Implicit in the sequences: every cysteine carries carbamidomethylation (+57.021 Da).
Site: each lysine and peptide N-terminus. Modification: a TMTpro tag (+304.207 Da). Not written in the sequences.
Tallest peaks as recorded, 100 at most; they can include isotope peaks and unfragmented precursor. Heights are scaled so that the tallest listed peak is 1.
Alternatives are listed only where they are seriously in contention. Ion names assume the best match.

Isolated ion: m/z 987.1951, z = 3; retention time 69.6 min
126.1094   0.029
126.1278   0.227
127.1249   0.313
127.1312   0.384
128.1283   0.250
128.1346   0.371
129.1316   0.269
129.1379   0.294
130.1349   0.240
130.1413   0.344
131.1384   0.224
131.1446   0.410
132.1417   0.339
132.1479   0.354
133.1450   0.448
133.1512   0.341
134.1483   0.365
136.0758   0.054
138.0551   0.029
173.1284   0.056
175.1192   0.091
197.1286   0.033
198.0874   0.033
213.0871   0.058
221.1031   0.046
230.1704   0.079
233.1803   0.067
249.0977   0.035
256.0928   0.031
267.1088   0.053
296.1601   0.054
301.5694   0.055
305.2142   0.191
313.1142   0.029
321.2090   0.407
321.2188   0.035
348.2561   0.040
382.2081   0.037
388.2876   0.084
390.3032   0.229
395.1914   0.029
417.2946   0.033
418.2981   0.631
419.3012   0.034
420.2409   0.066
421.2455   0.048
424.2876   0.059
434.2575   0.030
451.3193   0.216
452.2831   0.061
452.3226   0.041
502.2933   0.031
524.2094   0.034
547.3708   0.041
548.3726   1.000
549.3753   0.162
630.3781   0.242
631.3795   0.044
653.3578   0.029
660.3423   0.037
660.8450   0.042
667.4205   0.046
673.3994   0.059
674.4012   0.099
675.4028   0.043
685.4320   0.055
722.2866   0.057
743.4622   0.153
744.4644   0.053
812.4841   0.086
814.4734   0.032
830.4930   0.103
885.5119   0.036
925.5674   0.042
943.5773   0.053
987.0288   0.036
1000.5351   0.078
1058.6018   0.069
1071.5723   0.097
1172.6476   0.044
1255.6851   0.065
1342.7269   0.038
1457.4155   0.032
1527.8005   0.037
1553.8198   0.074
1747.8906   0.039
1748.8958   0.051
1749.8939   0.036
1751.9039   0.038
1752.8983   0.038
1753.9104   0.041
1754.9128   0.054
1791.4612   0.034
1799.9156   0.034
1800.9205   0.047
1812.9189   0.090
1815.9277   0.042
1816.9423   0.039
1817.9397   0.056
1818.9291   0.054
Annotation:
- 126.1278: tag reporter
- 127.1249: tag reporter
- 127.1312: tag reporter
- 128.1283: tag reporter
- 128.1346: tag reporter
- 129.1316: tag reporter
- 129.1379: tag reporter
- 130.1349: tag reporter
- 130.1413: tag reporter
- 131.1384: tag reporter
- 131.1446: tag reporter
- 132.1417: tag reporter
- 132.1479: tag reporter
- 133.1450: tag reporter
- 133.1512: tag reporter
- 134.1483: tag reporter
- 213.0871: internal PD
- 249.0977: internal EH-H2O
- 267.1088: internal EH
- 305.2142: tag ion
- 390.3032: a(1)
- 418.2981: b(1)
- 419.3012: b(1) 13C
- 451.3193: y(1)
- 452.3226: y(1) 13C
- 548.3726: y(2)
- 549.3753: y(2) 13C
- 630.3781: b(3)
- 631.3795: b(3) 13C
- 667.4205: y(3)-H2O
- 685.4320: y(3)
- 743.4622: b(4)
- 744.4644: b(4) 13C
- 812.4841: b(5)-H2O
- 814.4734: y(4)
- 830.4930: b(5)
- 925.5674: b(6)-H2O
- 943.5773: b(6)
- 1000.5351: y(6)
- 1058.6018: b(7)
- 1071.5723: y(7)
- 1172.6476: b(8)
- 1255.6851: y(9)
- 1342.7269: y(10)
- 1527.8005: y(12)
First choice: LPDLSLDNM(ox)IGQSAIAGEEHPK [very strong]
Theoretical neutral mass: 2958.5618 Da
Precursor mass error: +0.6 ppm
Share of listed intensity explained: 76%
Backbone bonds with an ion: 16 of 21
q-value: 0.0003
Protein: WD repeat domain 11 (Wdr11, A0A8I6ACB1)
Observed mass: 2958.563 Da
Stretches of unproven order: P2-D3, M9-I10, G11-Q12, A14-I15, G17-E18

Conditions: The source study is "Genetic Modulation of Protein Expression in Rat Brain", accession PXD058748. Derived from Rattus norvegicus. The sample: material: whole brain. Proteins were proteolysed with trypsin. The instrument was Orbitrap Fusion, and the fragmentation method was HCD.